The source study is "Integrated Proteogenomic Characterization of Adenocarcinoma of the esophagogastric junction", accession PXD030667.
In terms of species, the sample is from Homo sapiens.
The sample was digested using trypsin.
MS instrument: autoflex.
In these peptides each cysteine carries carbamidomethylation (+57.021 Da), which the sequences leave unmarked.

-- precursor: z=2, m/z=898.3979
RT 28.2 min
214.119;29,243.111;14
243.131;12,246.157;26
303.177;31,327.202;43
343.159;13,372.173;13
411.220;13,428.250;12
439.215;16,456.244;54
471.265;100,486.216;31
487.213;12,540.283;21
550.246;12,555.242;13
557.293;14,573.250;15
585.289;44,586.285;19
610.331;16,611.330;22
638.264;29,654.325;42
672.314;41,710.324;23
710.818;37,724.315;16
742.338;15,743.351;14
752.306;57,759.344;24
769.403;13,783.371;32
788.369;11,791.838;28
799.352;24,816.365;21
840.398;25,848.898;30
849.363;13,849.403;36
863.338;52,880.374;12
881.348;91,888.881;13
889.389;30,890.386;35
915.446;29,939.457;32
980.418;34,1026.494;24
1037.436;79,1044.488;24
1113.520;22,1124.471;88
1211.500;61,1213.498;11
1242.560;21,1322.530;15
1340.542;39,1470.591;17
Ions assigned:
m/z 246.157: y2
m/z 303.177: y3
m/z 471.265: y5
m/z 638.264: y6
m/z 752.306: y7
m/z 881.348: y8
m/z 980.418: y9
m/z 1037.436: y10
m/z 1124.471: y11
m/z 1211.500: y12
m/z 1340.542: y13
m/z 791.838: y15^2+
m/z 214.119: b2
m/z 327.202: b3
m/z 456.244: b4
m/z 585.289: b5
m/z 672.314: b6
m/z 759.344: b7
m/z 816.365: b8
m/z 915.446: b9
m/z 1044.488: b10
m/z 540.283: y6-H3PO4
m/z 654.325: y7-H3PO4
m/z 783.371: y8-H3PO4
m/z 863.338: y8-H2O
m/z 939.457: y10-H3PO4
m/z 1113.520: y12-H3PO4
m/z 1242.560: y13-H3PO4
m/z 1322.530: y13-H2O
m/z 439.215: b4-NH3
m/z 799.352: b8-NH3
m/z 428.250: a4
m/z 557.293: a5
m/z 849.403: prec-H3PO4^2+
m/z 889.389: prec-H2O^2+
m/z 343.159: int VEN
m/z 372.173: int LEE
m/z 486.216: int NLEE
Top hit: VNLEESSGVENS[+79.9663]PAGAR (near certain)
Molecular formula: C69H115N22O32P; Backbone bonds with an ion: 13 of 16; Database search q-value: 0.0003; From protein: Sec1 family domain-containing protein 1 (SCFD1, Q8WVM8); Location: 292-308; Measured neutral mass: 1794.781 Da